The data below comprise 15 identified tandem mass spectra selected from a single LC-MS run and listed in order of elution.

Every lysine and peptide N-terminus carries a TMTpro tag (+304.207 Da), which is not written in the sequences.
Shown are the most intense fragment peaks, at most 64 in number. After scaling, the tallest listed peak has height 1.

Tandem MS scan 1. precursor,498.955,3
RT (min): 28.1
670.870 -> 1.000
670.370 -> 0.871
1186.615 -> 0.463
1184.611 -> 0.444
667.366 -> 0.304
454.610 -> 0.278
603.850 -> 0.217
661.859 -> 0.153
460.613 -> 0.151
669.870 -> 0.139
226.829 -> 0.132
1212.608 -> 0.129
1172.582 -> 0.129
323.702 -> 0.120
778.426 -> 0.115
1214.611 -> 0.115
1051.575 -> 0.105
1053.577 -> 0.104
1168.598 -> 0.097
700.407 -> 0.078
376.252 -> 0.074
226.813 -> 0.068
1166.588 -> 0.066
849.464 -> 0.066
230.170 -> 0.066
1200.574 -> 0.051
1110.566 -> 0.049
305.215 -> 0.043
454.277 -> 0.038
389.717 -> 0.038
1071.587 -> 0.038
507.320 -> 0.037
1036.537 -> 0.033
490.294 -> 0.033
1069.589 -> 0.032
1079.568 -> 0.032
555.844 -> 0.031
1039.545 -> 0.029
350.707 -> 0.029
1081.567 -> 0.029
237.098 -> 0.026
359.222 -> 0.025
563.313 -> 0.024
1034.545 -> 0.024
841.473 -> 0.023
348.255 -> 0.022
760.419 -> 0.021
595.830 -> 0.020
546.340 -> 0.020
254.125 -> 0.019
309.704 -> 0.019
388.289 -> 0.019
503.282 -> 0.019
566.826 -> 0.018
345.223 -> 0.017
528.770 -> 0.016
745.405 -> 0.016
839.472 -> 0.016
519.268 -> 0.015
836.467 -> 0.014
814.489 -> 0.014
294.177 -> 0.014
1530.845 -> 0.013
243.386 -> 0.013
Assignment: ANRAPKDD - fairly confident
Modified residues: only the fixed ones
Formula: C51[13C]14H109N15[15N]4O20
Peak assignments:
305.215,intact tag
323.702,b3(2+)
348.255,a1
350.707,b4-NH3(2+)
359.222,b4(2+)
376.252,b1
389.717,y4(2+)
490.294,b2
503.282,y6(2+)
700.407,b4-NH3
760.419,y4-H2O
778.426,y4
814.489,b5
849.464,y5

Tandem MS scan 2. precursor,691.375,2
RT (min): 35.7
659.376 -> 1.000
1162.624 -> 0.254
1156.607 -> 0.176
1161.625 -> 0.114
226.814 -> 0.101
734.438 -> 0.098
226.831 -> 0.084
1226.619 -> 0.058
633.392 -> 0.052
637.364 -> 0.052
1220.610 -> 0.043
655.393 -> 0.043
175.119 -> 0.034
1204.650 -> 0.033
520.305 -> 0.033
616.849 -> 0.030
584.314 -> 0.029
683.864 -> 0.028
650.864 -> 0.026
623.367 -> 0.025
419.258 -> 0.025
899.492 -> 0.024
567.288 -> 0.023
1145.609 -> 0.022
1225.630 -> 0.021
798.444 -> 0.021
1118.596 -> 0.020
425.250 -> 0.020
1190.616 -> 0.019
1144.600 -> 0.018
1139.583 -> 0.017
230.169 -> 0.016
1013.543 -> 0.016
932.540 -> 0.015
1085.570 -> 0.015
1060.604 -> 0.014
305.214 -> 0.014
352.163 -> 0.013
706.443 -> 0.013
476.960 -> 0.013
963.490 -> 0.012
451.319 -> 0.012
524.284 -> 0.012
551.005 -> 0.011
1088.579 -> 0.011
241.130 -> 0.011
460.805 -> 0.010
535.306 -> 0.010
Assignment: NTLTPTQM[+15.9949]R - fairly confident
Modified residues: oxidation on M8
Formula: C51[13C]7H101N15[15N]2O19S
Peak assignments:
175.119,y1
305.214,intact tag
419.258,b1
520.305,b2
584.314,y5-CH4SO
633.392,b3
659.376,prec-CH4SO(2+)
706.443,a4
734.438,b4
798.444,y7-CH4SO
899.492,y8-CH4SO
932.540,b6
963.490,y8
1060.604,b7
1190.616,b8-NH3

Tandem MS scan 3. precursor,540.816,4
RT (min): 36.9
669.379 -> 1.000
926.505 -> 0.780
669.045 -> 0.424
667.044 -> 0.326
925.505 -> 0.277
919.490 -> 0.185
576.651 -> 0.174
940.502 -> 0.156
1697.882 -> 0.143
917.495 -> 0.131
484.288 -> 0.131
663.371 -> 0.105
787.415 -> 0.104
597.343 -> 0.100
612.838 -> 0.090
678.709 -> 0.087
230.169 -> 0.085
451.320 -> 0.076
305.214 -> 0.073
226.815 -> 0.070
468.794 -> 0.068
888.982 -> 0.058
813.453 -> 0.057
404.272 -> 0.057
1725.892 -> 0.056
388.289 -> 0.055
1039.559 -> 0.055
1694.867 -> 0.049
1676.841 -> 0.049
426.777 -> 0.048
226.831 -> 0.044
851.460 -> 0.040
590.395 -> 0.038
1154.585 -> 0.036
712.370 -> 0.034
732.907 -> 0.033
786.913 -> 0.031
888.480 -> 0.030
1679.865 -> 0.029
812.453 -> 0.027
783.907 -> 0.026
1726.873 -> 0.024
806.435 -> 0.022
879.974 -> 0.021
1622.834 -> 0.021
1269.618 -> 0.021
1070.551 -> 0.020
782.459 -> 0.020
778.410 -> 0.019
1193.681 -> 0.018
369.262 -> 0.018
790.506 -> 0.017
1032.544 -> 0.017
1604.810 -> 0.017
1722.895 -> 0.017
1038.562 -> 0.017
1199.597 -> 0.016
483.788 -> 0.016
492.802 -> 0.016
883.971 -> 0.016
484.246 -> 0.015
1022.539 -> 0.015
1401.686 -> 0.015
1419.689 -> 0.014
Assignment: KDDQEETVRK - fairly confident
Modified residues: only the fixed ones
Formula: C74[13C]21H161N19[15N]6O30
Peak assignments:
305.214,intact tag
369.262,b1(2+)
404.272,y4(2+)
426.777,b2(2+)
451.320,y1
468.794,y5(2+)
484.288,b3(2+)
590.395,y2-NH3
597.343,y7(2+)
612.838,b5(2+)
712.370,y9(2+)
790.506,y4-NH3
1193.681,y7

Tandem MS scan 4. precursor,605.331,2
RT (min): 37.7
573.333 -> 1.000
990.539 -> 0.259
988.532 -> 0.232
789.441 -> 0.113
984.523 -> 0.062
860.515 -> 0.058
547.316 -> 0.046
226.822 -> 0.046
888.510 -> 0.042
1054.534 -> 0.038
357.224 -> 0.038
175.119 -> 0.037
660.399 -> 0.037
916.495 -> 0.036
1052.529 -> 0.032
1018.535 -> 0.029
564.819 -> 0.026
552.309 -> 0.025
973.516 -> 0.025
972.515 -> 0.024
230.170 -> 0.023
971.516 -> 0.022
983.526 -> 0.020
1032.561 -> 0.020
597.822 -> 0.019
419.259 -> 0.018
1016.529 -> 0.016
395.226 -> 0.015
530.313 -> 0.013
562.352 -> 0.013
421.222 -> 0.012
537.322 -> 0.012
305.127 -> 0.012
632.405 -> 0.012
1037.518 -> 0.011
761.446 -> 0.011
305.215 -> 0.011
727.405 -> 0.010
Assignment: NQLEVM[+15.9949]R - fairly confident
Modified residues: oxidation on M6
Formula: C44[13C]7H89N13[15N]2O16S
Peak assignments:
175.119,y1
305.127,y2-NH3
305.215,intact tag
357.224,y3-CH4SO
419.259,b1
421.222,y3
547.316,b2
573.333,prec-CH4SO(2+)
632.405,a3
660.399,b3
727.405,y6-CH4SO
761.446,a4
789.441,b4
860.515,a5
888.510,b5

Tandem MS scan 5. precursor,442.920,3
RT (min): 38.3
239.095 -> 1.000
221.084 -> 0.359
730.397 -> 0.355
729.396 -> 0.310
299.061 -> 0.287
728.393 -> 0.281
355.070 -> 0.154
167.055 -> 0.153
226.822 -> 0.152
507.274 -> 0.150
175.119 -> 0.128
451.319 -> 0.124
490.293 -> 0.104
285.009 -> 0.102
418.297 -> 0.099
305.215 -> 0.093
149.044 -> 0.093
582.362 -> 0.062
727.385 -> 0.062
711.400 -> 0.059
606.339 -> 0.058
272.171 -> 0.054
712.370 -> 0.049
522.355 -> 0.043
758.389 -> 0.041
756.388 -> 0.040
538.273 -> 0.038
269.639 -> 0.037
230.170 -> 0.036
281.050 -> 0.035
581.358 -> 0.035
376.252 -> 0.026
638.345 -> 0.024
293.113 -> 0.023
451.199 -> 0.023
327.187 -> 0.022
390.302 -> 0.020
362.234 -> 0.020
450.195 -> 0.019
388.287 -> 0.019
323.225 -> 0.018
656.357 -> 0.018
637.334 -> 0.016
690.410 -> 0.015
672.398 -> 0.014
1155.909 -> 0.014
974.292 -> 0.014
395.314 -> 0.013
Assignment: ANISVHEPR - fairly confident
Modified residues: only the fixed ones
Formula: C51[13C]7H96N16[15N]2O17
Peak assignments:
175.119,y1
269.639,y4(2+)
272.171,y2
305.215,intact tag
376.252,b1
490.293,b2
538.273,y4
637.334,y5
672.398,b4-H2O
690.410,b4

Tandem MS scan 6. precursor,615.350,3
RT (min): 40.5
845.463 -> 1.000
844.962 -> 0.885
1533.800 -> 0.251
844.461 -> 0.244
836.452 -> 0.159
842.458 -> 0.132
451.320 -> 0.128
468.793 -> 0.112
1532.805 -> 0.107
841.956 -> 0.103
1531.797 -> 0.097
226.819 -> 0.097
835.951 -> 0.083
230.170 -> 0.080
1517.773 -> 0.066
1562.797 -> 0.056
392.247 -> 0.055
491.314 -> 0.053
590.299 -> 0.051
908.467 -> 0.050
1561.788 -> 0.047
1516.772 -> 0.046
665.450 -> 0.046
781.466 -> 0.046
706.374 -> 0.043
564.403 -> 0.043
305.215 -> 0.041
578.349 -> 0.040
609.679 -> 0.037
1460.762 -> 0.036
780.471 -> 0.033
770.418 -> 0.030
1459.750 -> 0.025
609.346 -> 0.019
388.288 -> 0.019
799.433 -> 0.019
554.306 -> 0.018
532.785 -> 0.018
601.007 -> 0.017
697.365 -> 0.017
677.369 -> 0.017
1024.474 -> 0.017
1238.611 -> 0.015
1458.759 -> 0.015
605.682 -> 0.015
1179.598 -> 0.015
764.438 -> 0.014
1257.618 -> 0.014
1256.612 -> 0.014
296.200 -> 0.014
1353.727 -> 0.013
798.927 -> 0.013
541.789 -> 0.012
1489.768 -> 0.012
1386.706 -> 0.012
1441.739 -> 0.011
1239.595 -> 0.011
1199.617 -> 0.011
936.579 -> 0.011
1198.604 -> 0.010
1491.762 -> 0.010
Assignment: SVSQSDRDTLK - confident
Modified residues: only the fixed ones
Formula: C65[13C]14H136N18[15N]4O27
Peak assignments:
305.215,intact tag
392.247,b1
451.320,y1
468.793,y5(2+)
491.314,b2
532.785,b7(2+)
564.403,y2
578.349,b3
590.299,b8(2+)
609.346,prec-H2O(3+)
609.679,prec-NH3(3+)
665.450,y3
677.369,y9(2+)
697.365,b10(2+)
780.471,y4
908.467,b6
936.579,y5
1179.598,b8
1353.727,y9

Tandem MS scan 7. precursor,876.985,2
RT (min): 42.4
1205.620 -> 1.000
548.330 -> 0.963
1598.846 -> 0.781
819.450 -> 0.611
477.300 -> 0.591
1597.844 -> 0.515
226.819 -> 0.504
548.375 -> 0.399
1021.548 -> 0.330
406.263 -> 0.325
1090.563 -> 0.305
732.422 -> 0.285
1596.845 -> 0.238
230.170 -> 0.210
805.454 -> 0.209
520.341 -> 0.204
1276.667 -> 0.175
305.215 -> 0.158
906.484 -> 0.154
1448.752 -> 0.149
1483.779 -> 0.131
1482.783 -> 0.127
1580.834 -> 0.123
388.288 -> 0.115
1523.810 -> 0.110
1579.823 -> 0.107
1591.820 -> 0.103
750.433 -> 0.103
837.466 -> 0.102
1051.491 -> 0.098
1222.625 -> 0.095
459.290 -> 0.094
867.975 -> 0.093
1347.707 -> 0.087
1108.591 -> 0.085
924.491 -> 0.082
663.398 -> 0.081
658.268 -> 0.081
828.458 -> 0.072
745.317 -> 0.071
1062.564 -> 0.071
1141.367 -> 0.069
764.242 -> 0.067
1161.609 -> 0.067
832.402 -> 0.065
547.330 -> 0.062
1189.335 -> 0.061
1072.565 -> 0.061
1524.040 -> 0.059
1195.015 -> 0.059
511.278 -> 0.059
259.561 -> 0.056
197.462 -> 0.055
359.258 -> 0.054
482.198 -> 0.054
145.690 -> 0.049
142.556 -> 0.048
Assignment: TAAPSPSSSDKP - confident
Modified residues: only the fixed ones
Formula: C63[13C]14H127N15[15N]4O26
Peak assignments:
305.215,intact tag
406.263,b1
459.290,b2-H2O
477.300,b2
511.278,y7(2+)
520.341,a3
548.330,b3
548.375,y2
663.398,y3
732.422,b5
750.433,y4
819.450,b11(2+)
837.466,y5
867.975,prec-H2O(2+)
906.484,y6-H2O
924.491,y6
1021.548,y7
1072.565,b9-H2O
1090.563,b9
1108.591,y8
1276.667,y10
1347.707,y11

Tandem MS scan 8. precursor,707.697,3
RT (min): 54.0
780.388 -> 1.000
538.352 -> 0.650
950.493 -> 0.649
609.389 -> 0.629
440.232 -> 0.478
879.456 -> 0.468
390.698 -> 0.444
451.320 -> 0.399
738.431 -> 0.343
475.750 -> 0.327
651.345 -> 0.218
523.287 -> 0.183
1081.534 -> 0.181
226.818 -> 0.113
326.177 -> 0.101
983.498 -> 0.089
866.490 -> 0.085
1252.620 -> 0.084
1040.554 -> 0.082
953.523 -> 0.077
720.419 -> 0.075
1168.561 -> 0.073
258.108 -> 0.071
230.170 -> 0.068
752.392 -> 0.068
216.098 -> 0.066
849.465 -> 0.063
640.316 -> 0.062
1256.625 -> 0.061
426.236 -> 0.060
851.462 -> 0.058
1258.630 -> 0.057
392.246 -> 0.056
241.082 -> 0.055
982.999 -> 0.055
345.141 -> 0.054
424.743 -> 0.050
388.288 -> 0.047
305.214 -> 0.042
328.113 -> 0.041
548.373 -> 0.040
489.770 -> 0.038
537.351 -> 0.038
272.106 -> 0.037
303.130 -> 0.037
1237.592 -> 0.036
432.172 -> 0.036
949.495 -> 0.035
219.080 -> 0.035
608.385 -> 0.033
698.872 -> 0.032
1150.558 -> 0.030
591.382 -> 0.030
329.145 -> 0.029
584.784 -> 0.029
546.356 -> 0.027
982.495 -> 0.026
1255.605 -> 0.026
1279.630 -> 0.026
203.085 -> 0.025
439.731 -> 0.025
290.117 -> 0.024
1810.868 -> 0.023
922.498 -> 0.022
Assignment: SMQEVAMSSQEASK - confident
Modified residues: only the fixed ones
Formula: C75[13C]14H151N19[15N]4O31S2
Peak assignments:
203.085,int(AM)
216.098,int(SQ)
219.080,int(MS)
258.108,int(QE)
272.106,int(AMS-H2O)
290.117,int(AMS)
303.130,int(SSQ)
305.214,intact tag
329.145,int(QEA)
345.141,int(SQE)
392.246,b1
424.743,y5-H2O(2+)
432.172,int(SSQE)
451.320,y1
523.287,b2
538.352,y2
591.382,y3-H2O
609.389,y3
651.345,b3
720.419,y4-H2O
738.431,y4
752.392,a4
780.388,b4
849.465,y5-NH3
851.462,a5
866.490,y5
879.456,b5
922.498,a6
950.493,b6
953.523,y6
1040.554,y7
1081.534,b7
1150.558,b8-H2O
1168.561,b8
1237.592,b9-H2O
1255.605,b9

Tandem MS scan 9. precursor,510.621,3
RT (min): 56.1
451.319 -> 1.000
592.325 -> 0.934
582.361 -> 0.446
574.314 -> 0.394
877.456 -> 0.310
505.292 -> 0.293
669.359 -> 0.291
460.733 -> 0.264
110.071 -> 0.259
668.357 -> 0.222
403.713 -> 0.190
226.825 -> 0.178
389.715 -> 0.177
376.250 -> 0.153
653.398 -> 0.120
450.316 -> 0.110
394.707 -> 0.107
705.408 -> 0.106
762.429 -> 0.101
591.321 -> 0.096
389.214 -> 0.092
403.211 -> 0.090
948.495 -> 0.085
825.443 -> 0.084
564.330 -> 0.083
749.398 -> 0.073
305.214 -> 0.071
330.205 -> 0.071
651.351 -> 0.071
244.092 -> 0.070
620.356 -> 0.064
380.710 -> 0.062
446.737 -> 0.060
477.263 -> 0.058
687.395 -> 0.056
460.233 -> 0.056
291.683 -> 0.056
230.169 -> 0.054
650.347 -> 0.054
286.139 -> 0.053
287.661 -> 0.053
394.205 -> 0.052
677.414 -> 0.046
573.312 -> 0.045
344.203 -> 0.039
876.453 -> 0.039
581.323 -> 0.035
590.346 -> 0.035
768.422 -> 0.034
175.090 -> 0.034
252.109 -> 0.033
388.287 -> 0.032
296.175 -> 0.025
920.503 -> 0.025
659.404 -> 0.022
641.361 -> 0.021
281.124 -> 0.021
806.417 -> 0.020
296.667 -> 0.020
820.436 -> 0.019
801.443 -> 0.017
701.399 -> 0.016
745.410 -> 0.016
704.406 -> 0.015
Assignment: AESIGDAMK - confident
Modified residues: only the fixed ones
Formula: C53[13C]14H114N12[15N]4O21S
Peak assignments:
244.092,int(GDA)
286.139,int(IGD)
291.683,y2(2+)
305.214,intact tag
376.250,b1
451.319,y1
505.292,b2
564.330,a3
574.314,b3-H2O
582.361,y2
592.325,b3
653.398,y3
677.414,a4
687.395,b4-H2O
705.408,b4
762.429,b5
768.422,y4
825.443,y5
877.456,b6
920.503,a7
948.495,b7

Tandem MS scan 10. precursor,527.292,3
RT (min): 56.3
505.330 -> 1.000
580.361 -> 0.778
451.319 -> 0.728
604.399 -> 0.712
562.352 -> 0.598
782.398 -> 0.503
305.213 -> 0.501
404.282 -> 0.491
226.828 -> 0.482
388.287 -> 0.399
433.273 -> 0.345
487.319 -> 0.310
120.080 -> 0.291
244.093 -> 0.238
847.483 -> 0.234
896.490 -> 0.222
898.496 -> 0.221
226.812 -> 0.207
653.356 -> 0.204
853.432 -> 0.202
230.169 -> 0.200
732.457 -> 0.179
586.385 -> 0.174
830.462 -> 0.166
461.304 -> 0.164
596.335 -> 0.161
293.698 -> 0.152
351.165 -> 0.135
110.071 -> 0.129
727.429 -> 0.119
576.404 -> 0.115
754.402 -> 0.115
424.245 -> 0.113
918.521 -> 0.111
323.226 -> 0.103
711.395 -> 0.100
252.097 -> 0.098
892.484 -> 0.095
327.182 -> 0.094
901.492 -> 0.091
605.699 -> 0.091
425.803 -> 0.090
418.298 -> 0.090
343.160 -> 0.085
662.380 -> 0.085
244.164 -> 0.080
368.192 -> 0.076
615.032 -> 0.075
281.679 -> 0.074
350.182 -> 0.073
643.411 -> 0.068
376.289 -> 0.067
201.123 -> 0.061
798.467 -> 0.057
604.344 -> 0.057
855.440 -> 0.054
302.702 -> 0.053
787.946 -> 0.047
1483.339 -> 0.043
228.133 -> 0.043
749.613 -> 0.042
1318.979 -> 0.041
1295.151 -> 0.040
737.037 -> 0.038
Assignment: QYGEAFEK - confident
Modified residues: only the fixed ones
Formula: C60[13C]14H112N12[15N]4O21
Peak assignments:
120.080,imm(F)
281.679,y2-H2O(2+)
305.213,intact tag
433.273,b1
451.319,y1
562.352,y2-H2O
580.361,y2
596.335,b2
653.356,b3
727.429,y3
754.402,a4
782.398,b4
798.467,y4
853.432,b5

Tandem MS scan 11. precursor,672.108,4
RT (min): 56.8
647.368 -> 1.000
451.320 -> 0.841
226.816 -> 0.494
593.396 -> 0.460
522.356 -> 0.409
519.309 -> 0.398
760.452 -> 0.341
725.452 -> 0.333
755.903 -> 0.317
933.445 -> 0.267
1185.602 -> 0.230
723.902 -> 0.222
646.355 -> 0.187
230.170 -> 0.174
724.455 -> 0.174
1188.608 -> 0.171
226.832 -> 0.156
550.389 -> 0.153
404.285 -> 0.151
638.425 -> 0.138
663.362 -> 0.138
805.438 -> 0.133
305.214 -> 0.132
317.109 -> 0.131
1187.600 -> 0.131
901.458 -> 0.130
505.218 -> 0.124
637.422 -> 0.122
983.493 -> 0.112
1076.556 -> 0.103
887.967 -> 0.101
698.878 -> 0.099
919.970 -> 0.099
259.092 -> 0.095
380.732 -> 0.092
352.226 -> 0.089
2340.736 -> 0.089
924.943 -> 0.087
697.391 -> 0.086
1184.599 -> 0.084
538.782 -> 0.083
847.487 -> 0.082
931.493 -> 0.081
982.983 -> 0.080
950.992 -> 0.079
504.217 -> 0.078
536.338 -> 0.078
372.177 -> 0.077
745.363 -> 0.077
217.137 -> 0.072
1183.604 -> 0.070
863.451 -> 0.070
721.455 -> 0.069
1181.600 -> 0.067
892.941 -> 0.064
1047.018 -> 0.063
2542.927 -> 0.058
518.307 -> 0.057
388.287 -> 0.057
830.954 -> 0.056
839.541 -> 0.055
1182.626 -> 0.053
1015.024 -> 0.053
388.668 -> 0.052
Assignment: VDQLSNDVNAM[+15.9949]RSDVQAAK - confident
Modified residues: oxidation on M11
Formula: C99[13C]14H191N29[15N]4O39S
Peak assignments:
305.214,intact tag
317.109,int(SND)
404.285,b1
451.320,y1
519.309,b2
522.356,y2
593.396,y3
647.368,b3
663.362,y9(2+)
698.878,y10(2+)
721.455,y4
723.902,y11-CH4SO(2+)
755.903,y11(2+)
760.452,b4
805.438,y12(2+)
847.487,b5
887.967,y14-CH4SO(2+)
919.970,y14(2+)
924.943,b14-NH3(2+)
933.445,b14(2+)
982.983,b15(2+)
983.493,b15(2+) iso1
1047.018,b16(2+)
1076.556,b7

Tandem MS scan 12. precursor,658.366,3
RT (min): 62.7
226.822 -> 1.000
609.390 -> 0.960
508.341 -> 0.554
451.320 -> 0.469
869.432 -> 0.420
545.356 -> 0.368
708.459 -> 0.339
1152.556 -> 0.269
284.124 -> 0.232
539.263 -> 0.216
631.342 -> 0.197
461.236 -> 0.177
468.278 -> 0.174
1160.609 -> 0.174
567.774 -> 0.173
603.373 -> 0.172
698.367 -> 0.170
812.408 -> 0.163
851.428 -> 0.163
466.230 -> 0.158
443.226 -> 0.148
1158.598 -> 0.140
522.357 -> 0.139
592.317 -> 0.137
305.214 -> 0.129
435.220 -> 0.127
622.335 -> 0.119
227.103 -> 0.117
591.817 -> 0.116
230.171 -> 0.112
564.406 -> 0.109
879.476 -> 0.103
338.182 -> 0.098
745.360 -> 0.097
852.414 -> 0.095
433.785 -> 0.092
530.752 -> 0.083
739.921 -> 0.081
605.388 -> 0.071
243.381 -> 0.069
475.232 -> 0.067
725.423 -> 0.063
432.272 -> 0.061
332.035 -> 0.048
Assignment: YTENGPEGLVTGK - confident
Modified residues: only the fixed ones
Formula: C75[13C]14H143N17[15N]4O28
Peak assignments:
227.103,int(PE)
284.124,int(GPE)
305.214,intact tag
451.320,y1
468.278,b1
508.341,y2
609.390,y3
698.367,b3
708.459,y4
812.408,b4
851.428,b5-H2O
852.414,b5-NH3
869.432,b5
1152.556,b8

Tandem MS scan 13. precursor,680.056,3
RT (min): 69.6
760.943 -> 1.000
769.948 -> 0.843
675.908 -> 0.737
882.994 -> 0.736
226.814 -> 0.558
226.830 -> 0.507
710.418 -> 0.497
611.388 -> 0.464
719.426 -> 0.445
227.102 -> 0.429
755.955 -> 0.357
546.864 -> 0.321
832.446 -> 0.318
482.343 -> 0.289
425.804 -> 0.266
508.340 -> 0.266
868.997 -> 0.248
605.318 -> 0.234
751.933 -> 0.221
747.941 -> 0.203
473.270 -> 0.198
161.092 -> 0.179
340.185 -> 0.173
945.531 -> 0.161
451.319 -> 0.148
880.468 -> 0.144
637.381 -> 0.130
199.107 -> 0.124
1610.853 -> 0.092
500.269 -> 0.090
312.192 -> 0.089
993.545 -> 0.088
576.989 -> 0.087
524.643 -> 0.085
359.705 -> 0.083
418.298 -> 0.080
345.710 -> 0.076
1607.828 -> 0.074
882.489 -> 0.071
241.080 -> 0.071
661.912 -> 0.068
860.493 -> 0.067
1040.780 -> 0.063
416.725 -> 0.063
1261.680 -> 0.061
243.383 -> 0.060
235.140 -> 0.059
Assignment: LKIEEESTPEIAA - confident
Modified residues: only the fixed ones
Formula: C78[13C]14H154N16[15N]4O30
Peak assignments:
161.092,y2
199.107,int(TP)
227.102,int(PE)
340.185,int(PEI)
418.298,b1
425.804,b2(2+)
482.343,b3(2+)
500.269,y5
546.864,b4(2+)
611.388,b5(2+)
675.908,b6(2+)
710.418,b7-H2O(2+)
719.426,b7(2+)
760.943,b8-H2O(2+)
769.948,b8(2+)
882.994,b10(2+)
Another precursor seems to contribute: GQDINLVLNEEGK, charge 3, m/z 679.72; its peaks: y1 451.319, y2 508.340, b3 605.318, y3 637.381, b5 832.446, y5 880.468, b6 945.531, y6 993.545

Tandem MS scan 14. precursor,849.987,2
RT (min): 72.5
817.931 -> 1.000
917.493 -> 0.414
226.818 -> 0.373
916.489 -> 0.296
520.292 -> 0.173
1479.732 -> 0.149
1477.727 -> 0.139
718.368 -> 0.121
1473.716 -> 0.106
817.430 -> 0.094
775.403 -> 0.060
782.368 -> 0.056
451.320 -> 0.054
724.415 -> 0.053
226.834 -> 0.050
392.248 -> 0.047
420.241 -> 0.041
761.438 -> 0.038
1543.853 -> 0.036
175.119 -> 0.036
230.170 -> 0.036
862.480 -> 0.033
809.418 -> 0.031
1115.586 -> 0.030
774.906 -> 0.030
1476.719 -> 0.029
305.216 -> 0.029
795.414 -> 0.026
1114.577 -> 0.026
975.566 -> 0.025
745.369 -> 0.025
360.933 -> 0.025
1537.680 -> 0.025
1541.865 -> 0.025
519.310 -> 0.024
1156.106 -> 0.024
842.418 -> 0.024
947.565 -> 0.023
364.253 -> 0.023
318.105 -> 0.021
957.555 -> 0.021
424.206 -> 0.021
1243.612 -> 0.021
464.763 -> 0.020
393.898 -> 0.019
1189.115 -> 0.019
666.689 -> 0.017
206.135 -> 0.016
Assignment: DVLETLGTDK - fairly confident
Modified residues: only the fixed ones
Formula: C62[13C]14H129N13[15N]4O25
Peak assignments:
305.216,intact tag
392.248,a1
420.241,b1
451.320,y1
519.310,b2
724.415,y4
761.438,b4
862.480,b5
957.555,b6-H2O
975.566,b6

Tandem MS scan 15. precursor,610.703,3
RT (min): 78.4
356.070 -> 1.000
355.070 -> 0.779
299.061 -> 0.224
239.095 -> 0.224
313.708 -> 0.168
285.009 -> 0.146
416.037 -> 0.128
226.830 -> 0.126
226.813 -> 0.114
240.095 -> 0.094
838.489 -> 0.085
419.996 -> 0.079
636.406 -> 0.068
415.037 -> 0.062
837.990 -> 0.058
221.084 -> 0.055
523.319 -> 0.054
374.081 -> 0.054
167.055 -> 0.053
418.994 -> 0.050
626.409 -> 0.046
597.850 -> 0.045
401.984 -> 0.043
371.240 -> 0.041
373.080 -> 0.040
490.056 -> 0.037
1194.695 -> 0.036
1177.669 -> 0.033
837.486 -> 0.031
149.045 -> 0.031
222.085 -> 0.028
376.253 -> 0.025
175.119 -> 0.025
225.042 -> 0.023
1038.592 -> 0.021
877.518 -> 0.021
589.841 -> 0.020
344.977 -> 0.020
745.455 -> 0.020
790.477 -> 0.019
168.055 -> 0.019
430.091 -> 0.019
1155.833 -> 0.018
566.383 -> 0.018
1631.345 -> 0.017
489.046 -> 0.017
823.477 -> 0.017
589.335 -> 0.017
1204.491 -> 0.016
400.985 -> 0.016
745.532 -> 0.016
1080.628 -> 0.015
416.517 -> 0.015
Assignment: AFLPGSLVDVRPVR - fairly confident
Modified residues: only the fixed ones
Formula: C78[13C]7H141N21[15N]2O21
Peak assignments:
175.119,y1
313.708,y5(2+)
371.240,y3
376.253,b1
523.319,b2
589.335,y11-NH3(2+)
589.841,y11-NH3(2+) iso1
597.850,y11(2+)
626.409,y5
636.406,b3
790.477,b5
823.477,y7-NH3
877.518,b6
1177.669,y11-NH3
1194.695,y11

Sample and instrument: Digestion enzyme: trypsin. Instrument | Orbitrap Fusion Lumos.